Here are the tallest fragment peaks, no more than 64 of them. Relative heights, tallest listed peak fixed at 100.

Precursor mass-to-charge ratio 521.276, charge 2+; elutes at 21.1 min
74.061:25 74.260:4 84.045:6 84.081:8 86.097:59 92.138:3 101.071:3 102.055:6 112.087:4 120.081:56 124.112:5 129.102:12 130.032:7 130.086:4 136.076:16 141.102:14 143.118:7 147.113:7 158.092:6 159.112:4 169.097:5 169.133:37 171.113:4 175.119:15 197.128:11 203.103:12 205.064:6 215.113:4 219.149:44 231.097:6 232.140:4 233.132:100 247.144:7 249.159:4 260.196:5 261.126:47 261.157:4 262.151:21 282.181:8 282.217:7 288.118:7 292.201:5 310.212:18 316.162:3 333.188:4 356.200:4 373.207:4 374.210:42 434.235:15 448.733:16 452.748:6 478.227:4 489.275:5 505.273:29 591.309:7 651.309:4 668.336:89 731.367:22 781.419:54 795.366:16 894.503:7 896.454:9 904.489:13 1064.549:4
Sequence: M(ox)LIYATTGR
Match probability: 99%
Formula: C45H76N12O14S
Calculated monoisotopic mass: 1040.5325 Da
Explained intensity: 58%
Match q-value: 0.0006
From protein: Ion-translocating oxidoreductase complex subunit C (rnfC, A3DI53)
Location: 238-246
Measured neutral mass: 1040.537 Da
Fragment assignments: 175.119 [y_1]; 232.140 [y_2]; 333.188 [y_3]; 434.235 [y_4]; 505.273 [y_5]; 668.336 [y_6]; 781.419 [y_7]; 894.503 [y_8]; 261.126 [b_2]; 374.210 [b_3]; 158.092 [y_1-NH3]; 215.113 [y_2-NH3]; 316.162 [y_3-NH3]; 651.309 [y_6-NH3]; 197.128 [b_2-CH4SO]; 310.212 [b_3-CH4SO]; 356.200 [b_3-H2O]; 233.132 [a_2]; 489.275 [prec-CH4SO 2+]; 203.103 [int(TT)]; 74.061 [Imm-T]; 86.097 [Imm-L/I]; 112.087 [Imm-R-NH3]; 136.076 [Imm-Y]

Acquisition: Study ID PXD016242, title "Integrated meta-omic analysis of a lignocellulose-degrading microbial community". A cellulose-degrading, methane-producing microbial consortium (SEM1b) enriched from a biogas reactor was grown on spruce cellulose and sampled over its life cycle at eight time points in triplicate flasks. Metaproteomics, with metatranscriptomics and metabolomics, was used to estimate absolute protein and RNA levels and protein-to-RNA ratios per population over time. Sample conditions: organism: SEM1b microbial consortium (Ruminiclostridium thermocellum, Coprothermobacter proteolyticus, Methanothermobacter thermautotrophicus and others); material: cells from culture; medium: spruce cellulose medium; time: 23 h. Cleaved with trypsin. Tandem mass spectra were obtained on Q Exactive by means of HCD fragmentation.